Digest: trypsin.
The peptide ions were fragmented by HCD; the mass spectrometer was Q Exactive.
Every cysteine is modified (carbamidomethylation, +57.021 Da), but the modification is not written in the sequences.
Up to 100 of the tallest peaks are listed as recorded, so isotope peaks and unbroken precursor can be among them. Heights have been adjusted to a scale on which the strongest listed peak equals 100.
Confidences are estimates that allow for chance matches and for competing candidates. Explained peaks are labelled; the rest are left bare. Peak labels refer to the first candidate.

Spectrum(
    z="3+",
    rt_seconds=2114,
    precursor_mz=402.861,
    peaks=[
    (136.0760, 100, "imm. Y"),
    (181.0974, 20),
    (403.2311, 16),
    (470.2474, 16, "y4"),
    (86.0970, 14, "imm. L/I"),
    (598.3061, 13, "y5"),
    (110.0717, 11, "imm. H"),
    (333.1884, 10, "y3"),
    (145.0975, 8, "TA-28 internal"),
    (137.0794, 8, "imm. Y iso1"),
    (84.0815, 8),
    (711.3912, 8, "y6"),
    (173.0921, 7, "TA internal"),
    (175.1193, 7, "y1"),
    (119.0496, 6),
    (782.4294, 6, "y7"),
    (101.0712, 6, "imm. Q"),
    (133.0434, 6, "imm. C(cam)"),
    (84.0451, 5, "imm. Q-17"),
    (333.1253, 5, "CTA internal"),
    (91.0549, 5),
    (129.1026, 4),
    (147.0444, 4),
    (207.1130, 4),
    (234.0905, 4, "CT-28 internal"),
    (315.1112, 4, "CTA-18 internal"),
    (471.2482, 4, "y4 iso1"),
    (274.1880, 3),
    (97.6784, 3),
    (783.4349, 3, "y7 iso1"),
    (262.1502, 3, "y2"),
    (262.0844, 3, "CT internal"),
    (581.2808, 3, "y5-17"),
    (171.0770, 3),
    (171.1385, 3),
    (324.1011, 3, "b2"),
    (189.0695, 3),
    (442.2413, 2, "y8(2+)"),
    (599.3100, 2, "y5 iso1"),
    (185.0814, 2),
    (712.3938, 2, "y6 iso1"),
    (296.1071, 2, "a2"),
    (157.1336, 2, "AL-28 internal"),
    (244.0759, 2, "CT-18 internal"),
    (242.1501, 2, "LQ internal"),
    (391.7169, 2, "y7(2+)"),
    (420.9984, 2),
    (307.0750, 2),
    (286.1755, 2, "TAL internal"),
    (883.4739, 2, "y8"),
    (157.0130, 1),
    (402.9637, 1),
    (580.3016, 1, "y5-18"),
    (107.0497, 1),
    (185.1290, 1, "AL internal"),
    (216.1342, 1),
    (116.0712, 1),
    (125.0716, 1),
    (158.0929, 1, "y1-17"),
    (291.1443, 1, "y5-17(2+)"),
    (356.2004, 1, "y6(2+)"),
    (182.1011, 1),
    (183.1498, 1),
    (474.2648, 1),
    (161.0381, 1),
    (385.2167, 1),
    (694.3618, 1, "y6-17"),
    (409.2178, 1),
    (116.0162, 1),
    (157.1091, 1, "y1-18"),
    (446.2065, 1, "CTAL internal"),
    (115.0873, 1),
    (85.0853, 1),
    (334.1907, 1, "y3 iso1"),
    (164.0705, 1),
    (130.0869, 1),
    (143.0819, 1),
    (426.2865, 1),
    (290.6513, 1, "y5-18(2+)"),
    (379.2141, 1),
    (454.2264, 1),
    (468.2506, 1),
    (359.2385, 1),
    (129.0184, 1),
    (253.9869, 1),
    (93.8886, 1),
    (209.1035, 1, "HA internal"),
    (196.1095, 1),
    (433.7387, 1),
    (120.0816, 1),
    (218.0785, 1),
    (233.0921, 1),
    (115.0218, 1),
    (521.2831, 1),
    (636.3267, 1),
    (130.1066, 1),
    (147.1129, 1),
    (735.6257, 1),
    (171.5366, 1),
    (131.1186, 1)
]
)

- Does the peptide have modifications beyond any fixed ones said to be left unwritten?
  No, there is none to report.

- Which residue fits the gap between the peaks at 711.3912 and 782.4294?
  Spacing 71.0382 -> alanine (A), residue mass 71.0371.

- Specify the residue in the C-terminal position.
  R (arginine).

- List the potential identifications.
  YCTALQHASR
Conf.: 99%
Next best: none in contention

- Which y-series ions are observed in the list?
  y1, y2, y3, y4, y5, y6, y7 and y8.

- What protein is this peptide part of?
  Uncharacterized protein (LtaPh_3549900, A0A640KU21, Leishmania tarentolae), residues 1003 to 1012.

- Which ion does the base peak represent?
  The peak at m/z 136.0760 comes from imm. Y, that is, the immonium ion of tyrosine.